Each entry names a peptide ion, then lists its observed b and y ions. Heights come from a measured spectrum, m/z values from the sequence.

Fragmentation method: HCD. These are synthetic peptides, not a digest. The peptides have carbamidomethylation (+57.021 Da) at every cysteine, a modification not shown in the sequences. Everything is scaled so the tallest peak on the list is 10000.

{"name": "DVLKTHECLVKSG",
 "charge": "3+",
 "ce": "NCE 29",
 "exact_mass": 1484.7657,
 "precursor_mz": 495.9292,
 "mz_array": [163.071, 215.103, 291.166, 328.187, 332.178, 347.698, 390.235, 396.700, 412.219, 465.229, 492.234, 503.319, 515.753, 548.776, 557.329, 579.800, 598.311, 636.342, 662.358, 663.349, 694.388, 792.392, 929.451, 1030.499, 1096.546, 1195.614],
 "intensity_array": [2637, 3250, 2119, 356, 203, 611, 763, 282, 1086, 918, 867, 645, 1650, 949, 182, 3352, 895, 10000, 508, 1311, 563, 490, 290, 501, 215, 343],
 "assignment": ["y2", "b2", "y3", "b3", "y6 2+", "b6 2+", "y4", "y7 2+", "b7 2+", "y8 2+", "b8 2+", "y5", "y9 2+", "b9 2+", "b5", "y10 2+", "b10 2+", "y11 2+", "b11 2+", "y6", "b6", "y7", "y8", "y9", "b9", "b10"]}

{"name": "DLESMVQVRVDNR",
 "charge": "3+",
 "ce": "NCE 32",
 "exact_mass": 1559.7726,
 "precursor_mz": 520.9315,
 "mz_array": [175.119, 229.118, 289.162, 330.183, 358.161, 379.717, 404.189, 443.746, 445.193, 493.281, 503.257, 558.801, 602.317, 666.838, 723.380, 758.427],
 "intensity_array": [501, 2260, 5684, 108, 323, 226, 87, 814, 72, 1685, 209, 1224, 7393, 10000, 46, 49],
 "assignment": ["y1", "b2", "y2", "y5 2+", "b3", "y6 2+", "y3", "y7 2+", "b4", "y8 2+", "y4", "y9 2+", "y10 2+", "y11 2+", "y12 2+", "y6"]}

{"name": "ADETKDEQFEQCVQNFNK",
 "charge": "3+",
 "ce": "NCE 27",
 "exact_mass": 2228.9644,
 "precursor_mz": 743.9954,
 "mz_array": [147.113, 187.071, 261.156, 316.114, 325.666, 375.201, 408.224, 417.162, 455.216, 459.196, 519.245, 522.267, 532.730, 545.257, 583.767, 597.251, 650.326, 657.301, 660.284, 661.281, 741.296, 749.394, 789.326, 790.830, 843.365, 854.860, 907.412, 909.425, 911.881, 917.385, 957.936, 985.415, 1022.457, 1037.483, 1042.437, 1064.453, 1079.971, 1166.526, 1193.496, 1313.594, 1321.554, 1441.653, 1481.585, 1580.653],
 "intensity_array": [1783, 4424, 4482, 1464, 352, 473, 2783, 1548, 1691, 2131, 2903, 6553, 1542, 710, 743, 2330, 8892, 764, 1416, 2151, 2590, 7583, 2159, 243, 236, 329, 629, 10000, 392, 9604, 1310, 546, 2493, 7007, 202, 4255, 653, 2561, 3220, 591, 1171, 208, 297, 353],
 "assignment": ["y1", "b2", "y2", "b3", "y5 2+", "y6 2+", "y3", "b4", "y7 2+", "b8 2+", "y8 2+", "y4", "b9 2+", "b5", "y9 2+", "b10 2+", "y5", "y10 2+", "b6", "b11 2+", "b12 2+", "y6", "b7", "b13 2+", "y13 2+", "b14 2+", "y14 2+", "y7", "b15 2+", "b8", "y15 2+", "b16 2+", "y16 2+", "y8", "b17 2+", "b9", "y17 2+", "y9", "b10", "y10", "b11", "y11", "b12", "b13"]}

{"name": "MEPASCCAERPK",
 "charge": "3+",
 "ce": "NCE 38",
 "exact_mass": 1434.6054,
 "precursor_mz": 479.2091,
 "mz_array": [147.113, 200.637, 244.166, 261.090, 265.158, 300.677, 358.143, 380.692, 400.267, 429.180, 460.707, 504.223, 516.212, 529.309, 539.742, 588.268, 600.346, 760.377, 920.408, 1007.440, 1078.477],
 "intensity_array": [883, 72, 2854, 4343, 106, 168, 88, 695, 3464, 118, 2703, 3594, 121, 3984, 3501, 5151, 6396, 6997, 3765, 10000, 6060],
 "assignment": ["y1", "y3 2+", "y2", "b2", "y4 2+", "y5 2+", "b3", "y6 2+", "y3", "b4", "y7 2+", "y8 2+", "b5", "y4", "y9 2+", "y10 2+", "y5", "y6", "y7", "y8", "y9"]}

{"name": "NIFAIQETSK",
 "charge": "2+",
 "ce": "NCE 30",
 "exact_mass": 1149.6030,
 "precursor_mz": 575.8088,
 "mz_array": [147.113, 228.134, 234.145, 335.193, 375.203, 446.240, 462.245, 464.235, 592.294, 687.382, 705.378, 776.415, 923.483],
 "intensity_array": [129, 2883, 176, 565, 1052, 436, 244, 776, 1321, 52, 2000, 3096, 10000],
 "assignment": ["y1", "b2", "y2", "y3", "b3", "b4", "y8 2+", "y4", "y5", "b6", "y6", "y7", "y8"]}

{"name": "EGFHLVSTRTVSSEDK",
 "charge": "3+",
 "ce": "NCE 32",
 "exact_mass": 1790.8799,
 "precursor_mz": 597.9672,
 "mz_array": [147.113, 187.071, 262.140, 334.140, 391.182, 461.235, 471.199, 478.214, 511.759, 514.270, 555.275, 564.793, 565.246, 584.283, 604.810, 614.328, 657.844, 661.352, 664.315, 683.351, 701.360, 729.881, 765.362, 765.881, 803.415, 823.394, 831.926, 1109.543, 1208.612],
 "intensity_array": [5957, 1185, 8179, 130, 299, 140, 2283, 528, 628, 225, 5928, 453, 1244, 2188, 8081, 631, 587, 10000, 349, 1517, 573, 3479, 607, 1017, 317, 1609, 432, 500, 596],
 "assignment": ["y1", "b2", "y2", "b3", "y3", "y8 2+", "b4", "y4", "y9 2+", "b9 2+", "y10 2+", "b10 2+", "y5", "b5", "y11 2+", "b11 2+", "b12 2+", "y12 2+", "y6", "b6", "b13 2+", "y13 2+", "y7", "b14 2+", "y14 2+", "b15 2+", "y15 2+", "y10", "y11"]}

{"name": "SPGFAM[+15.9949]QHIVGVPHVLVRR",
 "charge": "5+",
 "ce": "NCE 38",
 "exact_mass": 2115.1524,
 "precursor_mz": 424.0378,
 "mz_array": [175.119, 185.092, 242.114, 260.505, 292.856, 321.724, 331.220, 390.254, 438.780, 461.289, 488.314, 516.825, 543.373, 566.359, 622.901, 642.441, 691.431, 755.460, 876.553, 975.621],
 "intensity_array": [10000, 2373, 1080, 283, 1189, 2666, 434, 6069, 9214, 1516, 562, 4014, 2781, 6724, 5078, 2430, 2083, 381, 2114, 514],
 "assignment": ["y1", "b2", "b3", "y6 3+", "y7 3+", "y5 2+", "y2", "y6 2+", "y7 2+", "y12 3+", "y8 2+", "y9 2+", "y4", "y10 2+", "y11 2+", "y5", "y12 2+", "y13 2+", "y7", "y8"]}

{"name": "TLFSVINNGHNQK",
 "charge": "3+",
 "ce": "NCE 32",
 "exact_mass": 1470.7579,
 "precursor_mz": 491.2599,
 "mz_array": [147.113, 215.139, 275.171, 292.151, 349.172, 362.207, 389.214, 406.194, 449.239, 462.736, 512.270, 526.273, 555.786, 583.295, 629.320, 685.862, 697.338, 811.381, 924.465, 1023.533, 1110.565],
 "intensity_array": [1874, 9302, 865, 153, 278, 390, 2749, 1854, 224, 5537, 3298, 1691, 4934, 2937, 4314, 102, 3562, 10000, 6631, 1488, 808],
 "assignment": ["y1", "b2", "y2", "y5 2+", "y6 2+", "b3", "y3", "y7 2+", "b4", "y8 2+", "y9 2+", "y4", "y10 2+", "y5", "y11 2+", "y12 2+", "y6", "y7", "y8", "y9", "y10"]}

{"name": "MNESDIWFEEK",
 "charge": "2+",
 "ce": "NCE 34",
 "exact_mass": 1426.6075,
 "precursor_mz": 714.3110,
 "mz_array": [147.113, 246.091, 276.155, 375.133, 405.198, 552.266, 738.346, 851.430, 966.457, 1053.489, 1182.531, 1296.574],
 "intensity_array": [4492, 8569, 5171, 2196, 4392, 10000, 9849, 4153, 3198, 5850, 2717, 1798],
 "assignment": ["y1", "b2", "y2", "b3", "y3", "y4", "y5", "y6", "y7", "y8", "y9", "y10"]}

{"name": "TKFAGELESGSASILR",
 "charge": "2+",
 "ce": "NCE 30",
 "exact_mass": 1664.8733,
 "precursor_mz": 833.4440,
 "mz_array": [175.119, 230.150, 288.203, 377.218, 448.255, 488.319, 559.356, 634.320, 703.410, 718.873, 747.404, 782.920, 790.442, 876.446, 919.484, 963.478, 1032.568, 1161.611, 1218.632, 1289.670, 1436.738],
 "intensity_array": [2047, 5942, 545, 3252, 2299, 707, 554, 2185, 2798, 1603, 1403, 2003, 5649, 682, 7935, 737, 8218, 2688, 8911, 7485, 10000],
 "assignment": ["y1", "b2", "y2", "b3", "b4", "y4", "y5", "b6", "y7", "y14 2+", "b7", "y15 2+", "y8", "b8", "y9", "b9", "y10", "y11", "y12", "y13", "y14"]}

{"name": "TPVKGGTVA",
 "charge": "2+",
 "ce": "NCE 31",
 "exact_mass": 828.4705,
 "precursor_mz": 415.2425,
 "mz_array": [189.123, 199.108, 298.176, 364.719, 532.309, 540.314, 631.377, 641.362, 728.430],
 "intensity_array": [3250, 3984, 3193, 5464, 1926, 3608, 4302, 10000, 2386],
 "assignment": ["y2", "b2", "b3", "y8 2+", "y6", "b6", "y7", "b7", "y8"]}

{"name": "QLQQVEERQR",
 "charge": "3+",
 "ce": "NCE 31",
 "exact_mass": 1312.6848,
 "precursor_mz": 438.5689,
 "mz_array": [175.119, 230.143, 242.150, 294.664, 303.178, 359.186, 370.208, 408.720, 459.279, 472.749, 498.267, 506.265, 536.778, 570.294, 588.321, 593.320, 717.364, 816.432],
 "intensity_array": [940, 873, 688, 4009, 576, 2722, 334, 4177, 353, 6958, 138, 90, 10000, 295, 317, 2295, 196, 148],
 "assignment": ["y1", "y3 2+", "b2", "y4 2+", "y2", "y5 2+", "b3", "y6 2+", "y3", "y7 2+", "b4", "b8 2+", "y8 2+", "b9 2+", "y4", "y9 2+", "y5", "y6"]}

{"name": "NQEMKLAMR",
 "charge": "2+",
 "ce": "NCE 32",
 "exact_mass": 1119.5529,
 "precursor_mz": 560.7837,
 "mz_array": [175.119, 243.109, 306.159, 372.151, 377.197, 439.733, 490.281, 503.762, 618.376, 749.416, 878.459],
 "intensity_array": [2812, 7881, 1302, 3203, 3477, 878, 6372, 2428, 3528, 6411, 10000],
 "assignment": ["y1", "b2", "y2", "b3", "y3", "y7 2+", "y4", "y8 2+", "y5", "y6", "y7"]}

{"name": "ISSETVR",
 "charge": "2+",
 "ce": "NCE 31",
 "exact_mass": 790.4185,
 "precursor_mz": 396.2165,
 "mz_array": [175.119, 201.123, 339.674, 375.235, 504.278, 591.310, 678.342],
 "intensity_array": [2123, 1313, 214, 1207, 338, 5547, 10000],
 "assignment": ["y1", "b2", "y6 2+", "y3", "y4", "y5", "y6"]}